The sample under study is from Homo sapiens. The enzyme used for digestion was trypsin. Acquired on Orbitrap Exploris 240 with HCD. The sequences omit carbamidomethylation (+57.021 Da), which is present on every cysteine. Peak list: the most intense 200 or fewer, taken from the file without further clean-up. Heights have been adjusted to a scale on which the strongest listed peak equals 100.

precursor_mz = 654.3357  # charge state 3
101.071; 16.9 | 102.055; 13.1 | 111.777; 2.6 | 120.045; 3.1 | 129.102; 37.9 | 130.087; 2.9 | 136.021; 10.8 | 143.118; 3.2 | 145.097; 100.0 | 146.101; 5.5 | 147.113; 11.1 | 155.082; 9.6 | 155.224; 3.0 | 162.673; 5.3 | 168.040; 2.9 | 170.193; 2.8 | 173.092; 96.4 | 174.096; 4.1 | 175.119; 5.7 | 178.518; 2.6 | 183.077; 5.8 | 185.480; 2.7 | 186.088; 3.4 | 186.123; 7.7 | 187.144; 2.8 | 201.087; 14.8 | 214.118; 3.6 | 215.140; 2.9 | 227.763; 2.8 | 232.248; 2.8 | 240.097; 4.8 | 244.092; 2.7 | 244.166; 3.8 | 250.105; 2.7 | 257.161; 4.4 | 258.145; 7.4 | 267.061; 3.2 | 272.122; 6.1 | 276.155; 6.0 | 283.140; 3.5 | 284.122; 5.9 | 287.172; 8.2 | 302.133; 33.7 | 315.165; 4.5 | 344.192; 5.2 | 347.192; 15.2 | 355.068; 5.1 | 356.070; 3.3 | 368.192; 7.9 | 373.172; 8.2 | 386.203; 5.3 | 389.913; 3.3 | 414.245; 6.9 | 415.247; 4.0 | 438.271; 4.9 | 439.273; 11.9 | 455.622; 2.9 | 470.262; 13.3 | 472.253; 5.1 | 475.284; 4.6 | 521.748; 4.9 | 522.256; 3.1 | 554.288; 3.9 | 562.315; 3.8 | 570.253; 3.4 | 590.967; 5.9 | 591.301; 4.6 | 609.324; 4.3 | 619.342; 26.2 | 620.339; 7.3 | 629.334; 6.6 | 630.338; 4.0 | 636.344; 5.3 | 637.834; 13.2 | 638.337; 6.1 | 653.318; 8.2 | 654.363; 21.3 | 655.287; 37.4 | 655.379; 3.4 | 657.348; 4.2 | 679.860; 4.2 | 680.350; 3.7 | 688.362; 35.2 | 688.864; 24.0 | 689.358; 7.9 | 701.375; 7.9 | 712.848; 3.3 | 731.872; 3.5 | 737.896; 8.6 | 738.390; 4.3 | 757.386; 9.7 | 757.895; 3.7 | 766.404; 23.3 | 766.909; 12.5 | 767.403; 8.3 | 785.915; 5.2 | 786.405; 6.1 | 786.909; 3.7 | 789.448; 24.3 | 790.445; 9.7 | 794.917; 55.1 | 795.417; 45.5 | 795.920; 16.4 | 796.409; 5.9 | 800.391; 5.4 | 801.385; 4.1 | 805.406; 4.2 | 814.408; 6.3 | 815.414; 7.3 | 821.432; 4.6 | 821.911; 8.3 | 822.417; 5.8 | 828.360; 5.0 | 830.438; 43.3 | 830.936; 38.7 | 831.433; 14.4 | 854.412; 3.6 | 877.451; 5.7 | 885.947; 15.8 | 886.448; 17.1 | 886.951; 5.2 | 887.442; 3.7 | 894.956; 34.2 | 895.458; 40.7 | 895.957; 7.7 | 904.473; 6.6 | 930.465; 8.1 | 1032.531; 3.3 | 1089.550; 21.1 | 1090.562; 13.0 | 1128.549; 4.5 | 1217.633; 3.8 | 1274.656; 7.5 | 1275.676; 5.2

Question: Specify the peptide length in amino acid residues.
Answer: Residue count: 21.

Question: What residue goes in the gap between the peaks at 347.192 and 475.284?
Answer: It works out to 128.092, which fits lysine (K) (residue mass 128.095).

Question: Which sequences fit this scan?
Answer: TAEAGGVTGKGQDGIGSKAEK, near certain, 99%

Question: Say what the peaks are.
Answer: 147.113 [y1 +K]; 276.155 [y2 +E]; 347.192 [y3 +A]; 475.284 [y4 +K]; 562.315 [y5 +S]; 619.342 [y6 +G]; 789.448 [y8 +GI]; 904.473 [y9 +D]; 1032.531 [y10 +Q]; 1089.550 [y11 +G]; 1217.633 [y12 +K]; 609.324 [y12++]; 1274.656 [y13 +G]; 637.834 [y13++]; 688.362 [y14++ +T]; 737.896 [y15++ +V]; 766.404 [y16++ +G]; 794.917 [y17++ +G]; 830.438 [y18++ +A]; 894.956 [y19++ +E]; 930.465 [y20++ +A]; 173.092 [b2 +TA]; 302.133 [b3 +E]; 373.172 [b4 +A]; 129.102 [y1-H2O]; 130.087 [y1-NH3]; 258.145 [y2-H2O]; 785.915 [y17-H2O++]; 786.405 [y17-NH3++]; 821.432 [y18-H2O++]; 821.911 [y18-NH3++]; 885.947 [y19-H2O++]; 155.082 [b2-H2O]; 284.122 [b3-H2O]; 145.097 [a2]; 183.077 [internal AE-H2O]; 186.088 [internal GQ]; 186.123 [internal GK]; 201.087 [internal AE]; 214.118 [internal GGV]; 244.092 [internal QD]; 272.122 [internal AEA]; 287.172 [internal TGK]; 315.165 [internal GGVT]; 344.192 [internal TGKG]; 101.071 [imm. Q]; 102.055 [imm. E]; 146.101 [a2 isotope]; 174.096 [b2 isotope]; 620.339 [y6 isotope]; 638.337 [y13++ isotope]; 688.864 [y14++ isotope]; 766.909 [y16++ isotope]; 786.909 [y17-NH3++ isotope]; 790.445 [y8 isotope]; 795.417 [y17++ isotope]; 795.920 [y17++ 2nd isotope]; 822.417 [y18-NH3++ isotope]; 830.936 [y18++ isotope]; 831.433 [y18++ 2nd isotope]; 886.448 [y19-H2O++ isotope]; 886.951 [y19-H2O++ 2nd isotope]; 895.458 [y19++ isotope]; 895.957 [y19++ 2nd isotope]; 1090.562 [y11 isotope]

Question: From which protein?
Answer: Poly [ADP-ribose] polymerase 1 (PARP1, P09874), residues 88 to 108.

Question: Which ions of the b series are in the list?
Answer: b2, b3 and b4.